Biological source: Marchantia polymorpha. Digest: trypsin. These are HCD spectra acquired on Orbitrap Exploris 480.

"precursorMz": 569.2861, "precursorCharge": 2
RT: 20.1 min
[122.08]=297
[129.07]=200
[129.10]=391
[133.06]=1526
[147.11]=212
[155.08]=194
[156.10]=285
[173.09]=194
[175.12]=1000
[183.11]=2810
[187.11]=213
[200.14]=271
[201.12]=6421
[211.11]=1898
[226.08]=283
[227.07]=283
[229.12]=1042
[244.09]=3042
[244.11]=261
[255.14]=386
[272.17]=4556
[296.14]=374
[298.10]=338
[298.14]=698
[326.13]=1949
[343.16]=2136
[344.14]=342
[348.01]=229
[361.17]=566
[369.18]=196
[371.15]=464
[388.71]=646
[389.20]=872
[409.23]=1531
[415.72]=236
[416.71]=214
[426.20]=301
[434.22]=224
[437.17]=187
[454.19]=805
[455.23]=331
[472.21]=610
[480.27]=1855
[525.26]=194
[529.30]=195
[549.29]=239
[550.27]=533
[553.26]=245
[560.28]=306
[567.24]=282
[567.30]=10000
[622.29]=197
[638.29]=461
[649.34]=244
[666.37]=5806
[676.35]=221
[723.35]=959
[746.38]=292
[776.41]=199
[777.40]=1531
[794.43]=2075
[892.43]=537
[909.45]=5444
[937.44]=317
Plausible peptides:
1. EVDQVSAHPR, 99%
Modified residues: none; Molecular formula: C47H76N16O17; Calculated monoisotopic mass: 1136.5574 Da; Explained intensity: 80%; Bond coverage: 8 of 9; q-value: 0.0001
Ions assigned: 175.12 -> y1, 272.17 -> y2, 409.23 -> y3, 480.27 -> y4, 567.30 -> y5, 666.37 -> y6, 794.43 -> y7, 909.45 -> y8, 455.23 -> y8 2+, 229.12 -> b2, 344.14 -> b3, 472.21 -> b4, 255.14 -> y2-NH3, 549.29 -> y5-H2O, 550.27 -> y5-NH3, 649.34 -> y6-NH3, 776.41 -> y7-H2O, 777.40 -> y7-NH3, 388.71 -> y7-H2O 2+, 389.20 -> y7-NH3 2+, 892.43 -> y8-NH3, 211.11 -> b2-H2O, 326.13 -> b3-H2O, 454.19 -> b4-H2O, 553.26 -> b5-H2O, 201.12 -> a2, 560.28 -> precursor-H2O 2+, 187.11 -> VS internal, 244.09 -> DQ internal, 296.14 -> SAH internal, 343.16 -> VDQ internal